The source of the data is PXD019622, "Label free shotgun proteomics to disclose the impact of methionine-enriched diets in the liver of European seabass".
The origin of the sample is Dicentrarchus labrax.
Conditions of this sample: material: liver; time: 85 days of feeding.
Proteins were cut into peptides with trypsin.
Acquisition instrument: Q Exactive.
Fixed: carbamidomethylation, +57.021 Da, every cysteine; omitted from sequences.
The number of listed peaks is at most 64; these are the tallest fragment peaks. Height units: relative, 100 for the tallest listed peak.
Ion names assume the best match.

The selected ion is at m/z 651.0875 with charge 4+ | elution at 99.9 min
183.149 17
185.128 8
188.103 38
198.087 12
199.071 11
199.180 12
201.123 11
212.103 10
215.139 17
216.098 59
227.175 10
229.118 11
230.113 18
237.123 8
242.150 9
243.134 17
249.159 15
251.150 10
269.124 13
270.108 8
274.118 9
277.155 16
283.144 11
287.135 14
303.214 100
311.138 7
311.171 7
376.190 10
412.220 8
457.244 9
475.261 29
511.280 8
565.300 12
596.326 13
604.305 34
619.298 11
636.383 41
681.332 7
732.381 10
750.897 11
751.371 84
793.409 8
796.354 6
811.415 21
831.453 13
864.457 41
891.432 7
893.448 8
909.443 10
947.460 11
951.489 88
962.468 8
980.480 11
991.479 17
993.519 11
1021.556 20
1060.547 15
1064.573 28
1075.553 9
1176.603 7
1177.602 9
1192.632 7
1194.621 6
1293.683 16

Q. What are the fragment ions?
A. 303.214 -> y2, 475.261 -> y4, 604.305 -> y5, 751.371 -> y6, 376.190 -> y6^2+, 864.457 -> y7, 951.489 -> y8, 1064.573 -> y9, 1192.632 -> y10, 1293.683 -> y11, 993.519 -> y17^2+, 216.098 -> b2, 287.135 -> b3, 198.087 -> b2-18, 199.071 -> b2-17, 269.124 -> b3-18, 270.108 -> b3-17, 188.103 -> a2, 185.128 -> int. AL, 201.123 -> int. SI, 212.103 -> int. TQ-18, 215.139 -> int. TL, 229.118 -> int. LD, 230.113 -> int. TQ, 242.150 -> int. QL, 251.150 -> int. LH

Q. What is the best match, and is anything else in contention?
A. NTALDTLHQNSITQLSIFEGDKR
Assignment confidence: almost certain, 99%

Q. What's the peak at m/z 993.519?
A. The ion observed at m/z 993.519 is y17^2+. It represents the last 17 residues (LHQNSITQLSIFEGDKR), charge 2+.

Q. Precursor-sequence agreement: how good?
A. m/z calculated: 651.0871. Resulting error: +0.6 ppm.

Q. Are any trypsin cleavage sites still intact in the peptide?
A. Yes; the enzyme missed 1, after K22.

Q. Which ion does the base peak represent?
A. m/z 303.214 is labelled y2, which refers to the last 2 residues (KR), charge 1+.